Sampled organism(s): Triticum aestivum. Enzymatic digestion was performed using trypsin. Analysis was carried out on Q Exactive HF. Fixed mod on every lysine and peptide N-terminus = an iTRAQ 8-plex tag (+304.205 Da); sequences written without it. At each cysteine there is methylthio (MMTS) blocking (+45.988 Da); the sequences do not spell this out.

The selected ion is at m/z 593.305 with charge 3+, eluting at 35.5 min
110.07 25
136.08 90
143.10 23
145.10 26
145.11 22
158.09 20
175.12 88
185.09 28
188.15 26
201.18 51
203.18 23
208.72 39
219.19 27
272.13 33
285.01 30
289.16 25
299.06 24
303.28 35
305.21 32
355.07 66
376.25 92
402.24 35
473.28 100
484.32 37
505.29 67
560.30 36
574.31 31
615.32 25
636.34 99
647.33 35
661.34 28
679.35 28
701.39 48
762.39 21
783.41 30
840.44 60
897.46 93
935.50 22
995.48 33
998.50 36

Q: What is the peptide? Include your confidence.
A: AESSTTGGFYAINR (prob. 99%)

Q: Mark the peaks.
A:
* 136.08 = immonium Y
* 158.09 = y1-NH3
* 175.12 = y1
* 272.13 = y2-NH3
* 289.16 = y2
* 376.25 = b1
* 402.24 = y3
* 473.28 = y4
* 505.29 = b2
* 574.31 = b3-H2O
* 636.34 = y5
* 661.34 = b4-H2O
* 679.35 = b4
* 762.39 = b5-H2O
* 783.41 = y6
* 840.44 = y7
* 897.46 = y8
* 995.48 = b8
* 998.50 = y9

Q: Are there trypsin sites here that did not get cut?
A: Zero.